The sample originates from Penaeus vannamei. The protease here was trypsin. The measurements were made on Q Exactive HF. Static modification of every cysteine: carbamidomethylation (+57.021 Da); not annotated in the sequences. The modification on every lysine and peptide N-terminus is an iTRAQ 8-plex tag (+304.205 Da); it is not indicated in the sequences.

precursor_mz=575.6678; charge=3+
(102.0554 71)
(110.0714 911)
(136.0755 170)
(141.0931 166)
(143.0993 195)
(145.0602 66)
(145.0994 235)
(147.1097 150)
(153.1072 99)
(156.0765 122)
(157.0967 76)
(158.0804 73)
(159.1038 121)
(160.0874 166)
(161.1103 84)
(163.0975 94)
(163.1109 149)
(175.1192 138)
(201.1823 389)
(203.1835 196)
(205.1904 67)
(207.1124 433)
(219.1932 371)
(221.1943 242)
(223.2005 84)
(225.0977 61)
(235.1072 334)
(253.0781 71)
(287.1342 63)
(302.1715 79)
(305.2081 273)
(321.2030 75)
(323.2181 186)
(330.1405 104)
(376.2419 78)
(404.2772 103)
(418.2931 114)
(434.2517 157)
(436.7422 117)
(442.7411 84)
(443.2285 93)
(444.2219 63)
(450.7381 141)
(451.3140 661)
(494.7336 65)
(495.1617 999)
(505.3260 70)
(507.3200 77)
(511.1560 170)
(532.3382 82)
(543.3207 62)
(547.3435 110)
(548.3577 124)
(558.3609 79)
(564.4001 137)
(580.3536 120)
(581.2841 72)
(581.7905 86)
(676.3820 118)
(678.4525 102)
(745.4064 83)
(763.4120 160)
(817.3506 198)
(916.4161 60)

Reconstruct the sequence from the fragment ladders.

The precursor ion (m/z 575.6678, charge 3+) has a neutral mass of 1723.982 Da.

y series from the C-terminal end, starting value H2O + H+ (19.018):
y1 451.3140: +432.2962 = K(+304.21)
y2 564.4001: +113.0861 = L/I
y3 678.4525: +114.0524 = N
The gap from the last y ion to the whole peptide (MH+) is 1046.54, which corresponds to a gap (residues unknown)

From a start of one proton (1.007), the b ions read from the N-terminal end:
b1 434.2517: +433.2444 = E with the terminal +304.21
b2 547.3435: +113.0918 = L/I
b3 676.3820: +129.0385 = E
b4 763.4120: +87.0300 = S

From b 763.4120, y 678.4525 and the neutral mass: 284.13 = possibly F + H (order not shown)

So far the sequence reads ELES{284.13}NLK, with masses in place of the unread parts. Read L as L or I.

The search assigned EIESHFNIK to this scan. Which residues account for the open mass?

- HF: calculated 284.127, observed 284.13
Total: 1723.972 Da calculated, 1723.982 Da from the precursor.

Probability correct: 99%
Peak annotations: E immonium 102.0554, H immonium 110.0714, b1 434.2517, b5++ 450.7381, y1 451.3140, b2 547.3435, y2 564.4001, b7++ 581.2841, b7++ isotope 581.7905, b3 676.3820, y3 678.4525, b4-H2O 745.4064, b4 763.4120